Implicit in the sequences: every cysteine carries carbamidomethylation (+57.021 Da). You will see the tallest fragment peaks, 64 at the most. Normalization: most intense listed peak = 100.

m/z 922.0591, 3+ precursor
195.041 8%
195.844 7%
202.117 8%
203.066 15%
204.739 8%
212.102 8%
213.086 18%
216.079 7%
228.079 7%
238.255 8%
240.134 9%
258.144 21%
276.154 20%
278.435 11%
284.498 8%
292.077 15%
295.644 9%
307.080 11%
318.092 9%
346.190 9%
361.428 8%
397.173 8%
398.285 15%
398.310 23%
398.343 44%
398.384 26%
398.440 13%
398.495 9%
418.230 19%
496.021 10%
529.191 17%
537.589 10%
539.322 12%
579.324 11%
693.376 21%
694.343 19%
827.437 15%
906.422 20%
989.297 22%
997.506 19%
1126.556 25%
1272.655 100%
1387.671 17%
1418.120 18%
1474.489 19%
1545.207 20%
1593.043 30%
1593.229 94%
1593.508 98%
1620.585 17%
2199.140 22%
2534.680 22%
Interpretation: QTSDDDDDDEQIDPIRPDFEAAEK 0.90
Modifications: none | Molecular formula: C113H170N30O51 | Calculated mass: 2763.1631 Da | Mass error: -2.8 ppm | Share of listed intensity explained: 32% | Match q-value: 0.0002 | Organism: Schistosoma mansoni | Observed mass: 2763.155 Da
Explained peaks:
1272.655: y11
989.297: b9-H2O
258.144: y2-H2O
276.154: y2
906.422: y8
418.230: y4
694.343: y6
1474.489: b13-H2O
213.086: b2-NH3
1387.671: y12
529.191: b5-H2O
579.324: internal PIRPD
318.092: internal SDD
202.117: a2
212.102: b2-H2O

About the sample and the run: Source species: Schistosoma mansoni. Conditions of this sample: material: esophageal fragment of adult worm; time: adult, 45 days after mouse infection. Proteins were cut into peptides with trypsin. The experiment used Q Exactive HF as its mass spectrometer.